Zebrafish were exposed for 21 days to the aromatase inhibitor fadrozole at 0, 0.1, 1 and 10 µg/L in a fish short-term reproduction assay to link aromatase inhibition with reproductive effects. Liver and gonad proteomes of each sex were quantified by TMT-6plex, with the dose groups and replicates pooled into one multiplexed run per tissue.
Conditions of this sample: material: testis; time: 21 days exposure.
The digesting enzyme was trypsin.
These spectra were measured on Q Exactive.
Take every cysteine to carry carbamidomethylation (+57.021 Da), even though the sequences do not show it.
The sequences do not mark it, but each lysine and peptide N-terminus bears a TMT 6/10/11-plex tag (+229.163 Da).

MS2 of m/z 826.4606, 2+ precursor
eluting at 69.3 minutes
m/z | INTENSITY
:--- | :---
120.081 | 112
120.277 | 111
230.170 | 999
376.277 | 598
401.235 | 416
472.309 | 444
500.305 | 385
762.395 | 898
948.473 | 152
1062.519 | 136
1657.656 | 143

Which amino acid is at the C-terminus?
K (lysine).

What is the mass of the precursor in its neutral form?
By the relation M = (m/z − 1.00728) × 2, M is 1650.907 Da.

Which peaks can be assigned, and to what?
imm F at 120.08; tag ion at 230.17; y1 at 376.28; b2 at 401.24; a3 at 472.31; b3 at 500.31; b5 at 762.40; b6 at 948.47; b7 at 1062.52

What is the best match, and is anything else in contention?
1. GNVFDWNTIK (0.99)